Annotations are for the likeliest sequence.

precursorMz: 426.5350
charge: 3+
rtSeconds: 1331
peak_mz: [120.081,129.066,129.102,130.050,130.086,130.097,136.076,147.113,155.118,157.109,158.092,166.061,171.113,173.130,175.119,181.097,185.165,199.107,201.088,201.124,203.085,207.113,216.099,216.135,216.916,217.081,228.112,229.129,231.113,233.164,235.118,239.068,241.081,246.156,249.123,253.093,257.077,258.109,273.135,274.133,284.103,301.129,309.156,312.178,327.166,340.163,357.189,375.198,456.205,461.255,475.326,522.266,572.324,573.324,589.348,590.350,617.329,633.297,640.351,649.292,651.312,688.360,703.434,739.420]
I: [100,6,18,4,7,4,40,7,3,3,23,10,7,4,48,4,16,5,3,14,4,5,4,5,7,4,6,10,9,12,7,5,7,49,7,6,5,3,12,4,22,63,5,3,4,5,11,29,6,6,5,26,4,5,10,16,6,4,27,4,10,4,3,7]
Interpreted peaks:
* 175.119 = y1+
* 246.156 = y2+
* 375.198 = y3+
* 522.266 = y4+
* 651.312 = y5+
* 301.129 = b2+
* 157.109 = y1-H2O+
* 158.092 = y1-NH3+
* 229.129 = y2-NH3+
* 357.189 = y3-H2O+
* 633.297 = y5-H2O+
* 273.135 = a2+
* 171.113 = PT-CO internal
* 181.097 = PT-H2O internal
* 199.107 = PT internal
* 201.088 = EA internal
* 235.118 = HP internal
* 258.109 = QE internal
* 309.156 = PTQ-H2O internal
* 327.166 = PTQ internal
* 456.205 = PTQE internal
* 120.081 = immonium F
* 136.076 = immonium Y
Suggested sequence: YHPTQEFEAR, confident, 99%
PTMs: none
Explained intensity: 60%
Bonds covered: 6 of 9
Organism: Proteus mirabilis
Stretches of unproven order: Y1-H2, P3-Q5

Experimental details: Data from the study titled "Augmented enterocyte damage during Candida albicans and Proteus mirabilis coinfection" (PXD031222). The study's record names Candida albicans and Proteus mirabilis HI4320. Recorded for this sample: strain: HI4320; medium: KBM cell culture medium; treatment: none (unconditioned medium); time: 5 h. Peptides were produced with trypsin as the protease. The mass spectrometer was Q Exactive HF.